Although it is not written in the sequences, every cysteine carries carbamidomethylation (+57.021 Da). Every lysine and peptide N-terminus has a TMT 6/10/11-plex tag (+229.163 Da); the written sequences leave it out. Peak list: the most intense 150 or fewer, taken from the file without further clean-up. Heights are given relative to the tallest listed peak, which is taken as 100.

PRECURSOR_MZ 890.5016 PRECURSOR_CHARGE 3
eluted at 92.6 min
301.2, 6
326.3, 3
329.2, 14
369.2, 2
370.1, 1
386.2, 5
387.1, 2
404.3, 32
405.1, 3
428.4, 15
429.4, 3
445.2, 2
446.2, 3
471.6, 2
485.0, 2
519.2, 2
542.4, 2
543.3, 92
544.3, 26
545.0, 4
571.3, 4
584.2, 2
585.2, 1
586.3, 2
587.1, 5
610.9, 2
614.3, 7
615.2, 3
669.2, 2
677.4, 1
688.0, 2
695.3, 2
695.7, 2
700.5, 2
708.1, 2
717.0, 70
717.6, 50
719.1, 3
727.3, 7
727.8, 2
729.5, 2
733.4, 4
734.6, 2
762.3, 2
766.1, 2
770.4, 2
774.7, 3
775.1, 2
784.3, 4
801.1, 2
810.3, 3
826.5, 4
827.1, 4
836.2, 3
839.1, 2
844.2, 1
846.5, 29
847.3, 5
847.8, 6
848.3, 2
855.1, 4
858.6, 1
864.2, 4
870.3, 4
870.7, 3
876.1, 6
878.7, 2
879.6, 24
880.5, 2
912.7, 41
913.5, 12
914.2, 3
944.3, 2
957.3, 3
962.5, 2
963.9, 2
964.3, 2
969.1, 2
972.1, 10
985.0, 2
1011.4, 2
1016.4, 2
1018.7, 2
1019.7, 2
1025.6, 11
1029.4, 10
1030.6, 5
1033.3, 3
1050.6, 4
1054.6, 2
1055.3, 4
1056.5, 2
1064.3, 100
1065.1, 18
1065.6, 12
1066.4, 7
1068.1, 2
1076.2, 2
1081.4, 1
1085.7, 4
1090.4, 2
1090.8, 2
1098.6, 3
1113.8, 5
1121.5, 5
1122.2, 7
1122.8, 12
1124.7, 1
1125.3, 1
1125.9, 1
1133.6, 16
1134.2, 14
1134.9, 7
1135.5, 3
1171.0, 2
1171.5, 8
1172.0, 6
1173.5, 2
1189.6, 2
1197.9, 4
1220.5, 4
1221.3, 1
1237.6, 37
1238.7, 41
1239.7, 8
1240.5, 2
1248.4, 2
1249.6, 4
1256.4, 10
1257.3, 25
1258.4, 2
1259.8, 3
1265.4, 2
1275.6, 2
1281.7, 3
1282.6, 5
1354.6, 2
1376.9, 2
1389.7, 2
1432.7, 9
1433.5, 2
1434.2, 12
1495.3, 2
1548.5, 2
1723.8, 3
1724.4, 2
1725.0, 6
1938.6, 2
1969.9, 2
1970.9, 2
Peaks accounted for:
404.3	y3
519.2	y4
733.4	y6
846.5	y7
1432.7	y11
717.0	y11 2+
774.7	y12 2+
879.6	y14 2+
972.1	y16 2+
1064.3	y18 2+
1171.5	y20 2+
329.2	b1
428.4	b2
543.3	b3
614.3	b4
1122.8	b9
1237.6	b10
826.5	b12 2+
855.1	b13 2+
1025.6	b16 2+
1133.6	b18 2+
1197.9	b19 2+
1248.4	b20 2+
386.2	y3-H2O
301.2	a1
912.7	b14 2+ or b7
405.1	y3 isotope
429.4	b2 isotope
544.3	b3 isotope
615.2	b4 isotope
734.6	y6 isotope
847.3	y7 isotope
Candidates:
1) VVN[+0.9840]ALGQPIDGKGDIITDQTR	near certain, 99%
Mods: deamidation on N3 | Theoretical neutral mass: 2668.4801 Da | Precursor error: +1.1 ppm | Explained intensity: 55% | Cleavages seen: 17 of 20 | Source protein: ATP synthase subunit alpha (atpA, B1X3Y6) | Residues: 108-128 | Residues whose order the peaks leave open: G6-Q7, P8-I9, G11-K12

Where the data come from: This sample is of Paulinella chromatophora origin. Bead-beating lysis, differential centrifugation into 10 fractions plus lysate; protein aggregation capture with trypsin digestion; TMT 11-plex labelling and pooling; 8 peptide fractions by BioSPE PepFrac tips; Orbitrap Fusion Lumos. Sample details: material: cells; channels: 10 differential centrifugation fractions plus whole cell lysate. Proteolytic enzyme: trypsin. Mass spectrometer: Orbitrap Fusion Lumos. Fragmentation method: CID. Low-resolution MS/MS; allow 0.5 m/z on fragment masses.